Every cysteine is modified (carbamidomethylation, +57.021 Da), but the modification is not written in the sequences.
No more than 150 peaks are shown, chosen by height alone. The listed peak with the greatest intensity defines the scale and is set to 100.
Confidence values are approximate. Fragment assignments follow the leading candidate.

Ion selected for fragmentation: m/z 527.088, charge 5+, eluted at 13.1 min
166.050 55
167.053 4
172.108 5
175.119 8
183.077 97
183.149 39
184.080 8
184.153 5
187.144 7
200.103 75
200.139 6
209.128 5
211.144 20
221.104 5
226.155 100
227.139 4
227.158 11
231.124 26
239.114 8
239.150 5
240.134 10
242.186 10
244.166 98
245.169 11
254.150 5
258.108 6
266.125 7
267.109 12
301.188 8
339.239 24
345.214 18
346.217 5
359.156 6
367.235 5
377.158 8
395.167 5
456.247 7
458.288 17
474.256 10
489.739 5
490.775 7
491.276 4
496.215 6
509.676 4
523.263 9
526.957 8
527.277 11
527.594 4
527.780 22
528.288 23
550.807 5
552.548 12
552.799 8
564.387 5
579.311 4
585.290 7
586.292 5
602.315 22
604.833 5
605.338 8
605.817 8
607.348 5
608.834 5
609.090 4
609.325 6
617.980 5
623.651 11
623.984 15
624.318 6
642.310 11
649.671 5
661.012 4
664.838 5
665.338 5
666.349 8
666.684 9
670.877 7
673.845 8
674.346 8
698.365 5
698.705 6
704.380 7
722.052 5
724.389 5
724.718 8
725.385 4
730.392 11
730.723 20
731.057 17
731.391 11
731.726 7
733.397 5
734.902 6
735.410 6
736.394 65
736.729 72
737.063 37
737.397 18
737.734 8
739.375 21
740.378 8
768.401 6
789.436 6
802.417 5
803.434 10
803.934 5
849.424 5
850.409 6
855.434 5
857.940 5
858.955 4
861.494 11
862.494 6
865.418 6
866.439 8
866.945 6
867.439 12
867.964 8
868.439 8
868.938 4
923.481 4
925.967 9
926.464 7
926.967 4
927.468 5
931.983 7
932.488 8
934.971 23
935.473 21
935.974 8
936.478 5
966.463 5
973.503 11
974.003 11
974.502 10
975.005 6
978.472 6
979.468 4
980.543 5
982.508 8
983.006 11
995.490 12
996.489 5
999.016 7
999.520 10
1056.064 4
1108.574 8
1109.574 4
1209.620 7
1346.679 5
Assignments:
  244.166 y2
  345.214 y3
  474.256 y4
  602.315 y5
  739.375 y6
  867.439 y7
  995.490 y8
  1108.574 y9
  1209.620 y10
  1346.679 y11
  673.845 y11^2
  866.439 y14^2
  934.971 y15^2
  623.651 y15^3
  999.016 y16^2
  666.349 y16^3
  736.394 y18^3
  200.103 b2
  226.155 y2-18
  227.139 y2-17
  456.247 y4-18
  585.290 y5-17
  849.424 y7-18
  850.409 y7-17
  978.472 y8-17
  489.739 y8-17^2
  664.838 y11-18^2
  925.967 y15-18^2
  183.077 b2-17
  172.108 a2
  183.149 internal-PL-28
  211.144 internal-PL
  221.104 internal-HT-18
  239.114 internal-HT
  242.186 internal-LK
  258.108 internal-EQ
  266.125 internal-QH
  267.109 internal-HE
  339.239 internal-KPL
  359.156 internal-QET
  377.158 internal-HEQ-18
  395.167 internal-HEQ
  496.215 internal-HQET
  523.263 internal-KHEQ
  564.387 internal-PKPLK
  605.338 internal-PLKHE
  733.397 internal-PLKHEQ
  184.080 b2-17+i
  184.153 internal-PL-28+i
  227.158 y2-18+i
  245.169 y2+i
  346.217 y3+i
  586.292 y5-17+i
  623.984 y15^3+i
  624.318 y15^3+2i
  665.338 y11-18^2+i
  666.684 y16^3+i
  674.346 y11^2+i
  736.729 y18^3+i
  737.063 y18^3+2i
  737.397 y18^3+3i
  740.378 y6+i
  866.945 y14^2+i
  868.439 y7+i
  926.464 y15-18^2+i
  926.967 y15-18^2+2i
  927.468 y15-18^2+3i
  935.473 y15^2+i
  935.974 y15^2+2i
  936.478 y15^2+3i
  979.468 y8-17+i
  996.489 y8+i
  999.520 y16^2+i
  1109.574 y9+i
Sequence: AQPKPLKHEQKHTLQQHQETPK (99%)
PTMs: none | Share of listed intensity explained: 65% | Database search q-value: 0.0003 | Protein match: FMR1-interacting protein NUFIP2 (NUFIP2, Q7Z417) | Precursor neutral mass: 2630.404 Da

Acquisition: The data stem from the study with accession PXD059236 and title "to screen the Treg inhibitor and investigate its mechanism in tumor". The sample is from Homo sapiens. Sample conditions: strain: HEK293T expressing RUNX1-Clu-Myc; genotype: overexpression of RUNX1-Clu-Myc; treatment: MG132 then Lanatoside C; dose: MG132 5 µM; time: MG132 1 h, then Lanatoside C 6 h. Protease used: trypsin. Acquisition: HCD on Orbitrap Fusion Lumos.